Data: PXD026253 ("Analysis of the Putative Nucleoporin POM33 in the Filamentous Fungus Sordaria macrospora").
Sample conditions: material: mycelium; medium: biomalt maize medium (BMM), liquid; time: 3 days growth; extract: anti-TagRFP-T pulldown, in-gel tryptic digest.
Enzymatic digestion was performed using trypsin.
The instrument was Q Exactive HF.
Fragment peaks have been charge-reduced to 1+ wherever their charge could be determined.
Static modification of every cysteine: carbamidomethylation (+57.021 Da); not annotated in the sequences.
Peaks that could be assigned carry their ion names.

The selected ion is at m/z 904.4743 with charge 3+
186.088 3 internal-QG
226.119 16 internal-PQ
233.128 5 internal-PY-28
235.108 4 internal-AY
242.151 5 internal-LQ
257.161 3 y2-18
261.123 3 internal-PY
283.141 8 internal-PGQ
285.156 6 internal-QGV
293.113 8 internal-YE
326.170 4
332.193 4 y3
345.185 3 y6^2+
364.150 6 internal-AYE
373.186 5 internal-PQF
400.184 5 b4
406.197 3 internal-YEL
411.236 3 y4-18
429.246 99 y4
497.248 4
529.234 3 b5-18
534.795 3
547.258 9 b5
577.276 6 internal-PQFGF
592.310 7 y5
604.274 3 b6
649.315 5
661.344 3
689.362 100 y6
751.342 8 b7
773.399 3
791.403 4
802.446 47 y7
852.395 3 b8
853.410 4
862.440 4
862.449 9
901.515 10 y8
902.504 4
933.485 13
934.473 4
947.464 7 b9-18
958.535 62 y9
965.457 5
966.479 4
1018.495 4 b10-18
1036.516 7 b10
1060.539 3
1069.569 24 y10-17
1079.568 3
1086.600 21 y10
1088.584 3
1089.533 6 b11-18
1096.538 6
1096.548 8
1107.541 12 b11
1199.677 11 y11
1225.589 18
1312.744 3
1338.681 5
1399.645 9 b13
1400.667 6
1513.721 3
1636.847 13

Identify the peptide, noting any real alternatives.
SSPQFGFTLAAYELLQGVLPYPGQK
Est. probability: 99%
Could also be: none

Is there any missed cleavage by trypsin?
No missed cleavages.